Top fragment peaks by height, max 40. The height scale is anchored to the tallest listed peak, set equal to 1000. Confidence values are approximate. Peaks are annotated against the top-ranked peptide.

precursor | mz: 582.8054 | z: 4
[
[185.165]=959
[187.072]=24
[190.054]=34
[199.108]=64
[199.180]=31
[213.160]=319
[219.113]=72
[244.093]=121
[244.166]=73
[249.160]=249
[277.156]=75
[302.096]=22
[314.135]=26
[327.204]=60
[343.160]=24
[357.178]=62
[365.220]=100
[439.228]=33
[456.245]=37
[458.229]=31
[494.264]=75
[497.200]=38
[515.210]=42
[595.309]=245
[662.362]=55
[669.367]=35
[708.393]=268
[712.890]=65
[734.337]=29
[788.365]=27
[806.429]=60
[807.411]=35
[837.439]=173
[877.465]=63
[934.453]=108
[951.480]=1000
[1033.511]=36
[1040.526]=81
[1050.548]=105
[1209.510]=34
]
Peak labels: a2+ 249.160 | b2+ 277.156 | y12++ 662.362 | y6+ 669.367 | y13++ 712.890 | y7+ 806.429 | y8+ 877.465 | y9+ 1040.526
Rank 1: LYPESNSLTGLIYAHTANVHK - 0.90
Elemental formula: C105H162N28O32
Monoisotopic mass: 2327.1910 Da
Mass error: +0.6 ppm
Bonds covered: 7 of 20
Source protein: Rhoptry-associated protein 2 (PF3D7_0501600, Q8I484)
Residues: 31-51
Residues whose order the peaks leave open: L1-Y2, P3-L8, G10-I12, T16-K21

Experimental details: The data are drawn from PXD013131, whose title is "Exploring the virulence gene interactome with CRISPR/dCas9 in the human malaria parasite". The sample comes from Plasmodium falciparum 3D7. Recorded for this sample: strain: 3D7. The digestion used trypsin. Tandem mass spectra were obtained on Q Exactive HF-X by means of HCD fragmentation.